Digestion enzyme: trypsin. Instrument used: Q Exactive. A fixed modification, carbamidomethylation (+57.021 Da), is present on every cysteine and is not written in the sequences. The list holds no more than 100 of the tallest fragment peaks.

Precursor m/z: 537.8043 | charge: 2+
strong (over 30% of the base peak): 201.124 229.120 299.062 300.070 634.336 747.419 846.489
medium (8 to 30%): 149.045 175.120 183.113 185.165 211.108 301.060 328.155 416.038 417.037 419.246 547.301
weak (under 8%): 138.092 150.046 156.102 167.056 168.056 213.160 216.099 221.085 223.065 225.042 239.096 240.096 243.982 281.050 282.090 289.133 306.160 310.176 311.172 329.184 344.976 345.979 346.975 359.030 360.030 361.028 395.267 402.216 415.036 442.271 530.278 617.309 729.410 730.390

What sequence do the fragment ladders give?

The neutral mass of the precursor (m/z 537.8043, 2+) is 1073.594 Da.

Reading the y ions from the C-terminus, with water plus a proton (19.018) as the start:
y1 175.120: +156.102 = R
y2 306.160: +131.040 = M
y3 419.246: +113.086 = L/I
y4 547.301: +128.055 = Q
y5 634.336: +87.035 = S
y6 747.419: +113.083 = L/I
y7 846.489: +99.070 = V
Remainder from the last y ion to MH+: 228.11 = a gap that may be D + L/I, or E + V, or M + P (this step gives no order)

Partial sequence: <228.11>VLSQLMR. Read L as L or I.

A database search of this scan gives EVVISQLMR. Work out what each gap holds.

EV weighs 228.111, for the gap of 228.11.
Its calculated mass is 1073.590 Da, and the precursor gives 1073.594.

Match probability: 0.99
Labelled peaks:
mz,ion
175.12,y1+
306.16,y2+
419.25,y3+
547.30,y4+
634.34,y5+
747.42,y6+
846.49,y7+
229.12,b2+
289.13,y2-NH3+
402.22,y3-NH3+
530.28,y4-NH3+
617.31,y5-NH3+
729.41,y6-H2O+
730.39,y6-NH3+
211.11,b2-H2O+
310.18,b3-H2O+
201.12,a2+
185.17,internal VI-CO
213.16,internal VI
216.10,internal SQ
311.17,internal ISQ-H2O
329.18,internal ISQ
442.27,internal ISQL